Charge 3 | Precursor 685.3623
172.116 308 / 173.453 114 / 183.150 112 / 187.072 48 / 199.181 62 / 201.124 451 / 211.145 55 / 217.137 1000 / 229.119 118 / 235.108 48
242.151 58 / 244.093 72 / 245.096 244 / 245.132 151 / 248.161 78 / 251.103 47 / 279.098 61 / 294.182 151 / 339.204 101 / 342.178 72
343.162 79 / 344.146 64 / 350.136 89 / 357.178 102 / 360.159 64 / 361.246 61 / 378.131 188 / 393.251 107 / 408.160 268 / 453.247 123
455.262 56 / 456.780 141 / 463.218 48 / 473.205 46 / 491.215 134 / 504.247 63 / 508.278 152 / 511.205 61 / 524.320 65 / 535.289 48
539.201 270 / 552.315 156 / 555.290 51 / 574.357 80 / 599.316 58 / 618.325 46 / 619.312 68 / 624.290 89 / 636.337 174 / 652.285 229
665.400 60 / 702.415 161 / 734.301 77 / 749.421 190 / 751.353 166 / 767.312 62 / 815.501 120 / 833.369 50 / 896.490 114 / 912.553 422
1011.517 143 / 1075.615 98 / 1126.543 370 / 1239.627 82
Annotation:
* 248.161 = y2+ +TK
* 361.246 = y3+ +I
* 574.357 = y5+ +NV
* 702.415 = y6+ +Q
* 815.501 = y7+ +L
* 912.553 = y8+ +P
* 456.780 = y8++
* 1075.615 = y9+ +Y
* 229.119 = b2+ +DI
* 473.205 = b4+ +PM(ox)
* 767.312 = b6+ +YM
* 201.124 = a2+
* 339.204 = internal-PLQ
* 342.178 = internal-QNV
* 408.160 = internal-PM(ox)Y
* 453.247 = internal-PLQN
* 455.262 = internal-LQNV
* 539.201 = internal-PM(ox)YM
* 552.315 = internal-PLQNV
* 652.285 = internal-PM(ox)YMI
* 665.400 = internal-PLQNVI
* 751.353 = internal-PM(ox)YMIV
Proposed peptides: {"DIPM(ox)YMIVYPLQNVITK": "moderate, 80%", "DIPMYM(ox)IVYPLQNVITK": "very low, 20%"}
These differ only in where the modification sits.
Protein: ABC transporter, substrate-binding protein, family 5 (oppA3, D5RBV3) | Organism: Fusobacterium nucleatum | Measured neutral mass: 2053.065 Da
Another precursor seems to contribute: MLDDFIQDVFK, charge 2, m/z 685.84; its peaks: b2+ 245.132, y2+ 294.182, b3+ 360.159, y3+ 393.251, y4+ 508.278, y5+ 636.337, y6+ 749.421, y7+ 896.490, y8+ 1011.517, y9+ 1126.543, y10+ 1239.627

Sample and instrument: The sample comes from Fusobacterium nucleatum subsp. nucleatum ATCC 23726. Recorded for this sample: strain: ATCC 23726; material: cells; genome: NZ_CP028109.1. Digested with trypsin. Peptides were fragmented with HCD and the spectra were recorded on Orbitrap Fusion.